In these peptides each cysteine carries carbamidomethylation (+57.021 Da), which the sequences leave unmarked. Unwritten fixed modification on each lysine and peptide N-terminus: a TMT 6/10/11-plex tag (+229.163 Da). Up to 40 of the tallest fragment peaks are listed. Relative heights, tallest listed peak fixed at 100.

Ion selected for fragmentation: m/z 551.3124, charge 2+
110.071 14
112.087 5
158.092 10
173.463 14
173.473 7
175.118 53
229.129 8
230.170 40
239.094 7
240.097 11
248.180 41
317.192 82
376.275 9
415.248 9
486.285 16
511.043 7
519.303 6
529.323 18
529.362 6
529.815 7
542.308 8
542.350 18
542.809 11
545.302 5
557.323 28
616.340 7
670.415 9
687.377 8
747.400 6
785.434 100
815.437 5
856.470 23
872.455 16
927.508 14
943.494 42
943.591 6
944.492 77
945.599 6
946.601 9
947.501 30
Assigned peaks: 175.118 -> y1 | 317.192 -> y3 | 545.302 -> y5 | 616.340 -> y6 | 687.377 -> y7 | 815.437 -> y8 | 415.248 -> b2 | 486.285 -> b3 | 557.323 -> b4 | 785.434 -> b6 | 856.470 -> b7 | 927.508 -> b8 | 158.092 -> y1-NH3 | 229.129 -> y2-NH3 | 542.308 -> precursor-H2O(2+) | 112.087 -> imm R-NH3 | 230.170 -> intact tag | 542.809 -> precursor-H2O(2+)+i
Ranking:
* GQAALN(+0.98)AAR: 0.99
Elemental formula: C43[13C]4H81N14[15N]O15; Monoisotopic mass: 1100.6141 Da; Error: -3.5 ppm; Bonds covered: 7 of 8; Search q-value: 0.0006; Protein match: Multiprotein-bridging factor 1 (CTHT_0051400, G0SDD5); Location: 29-37

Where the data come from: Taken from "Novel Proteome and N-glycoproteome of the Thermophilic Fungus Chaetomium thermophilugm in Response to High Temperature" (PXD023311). The sample is from Thermochaetoides thermophila. Recorded for this sample: strain: CGMCC 3.17990; material: mycelium; medium: CCM medium; time: 3 days growth; temperature: 30, 50 and 55 °C mixed in one TMT set; fraction: 14. Enzyme: trypsin. Fragmentation was carried out by HCD, with Q Exactive Plus as the instrument.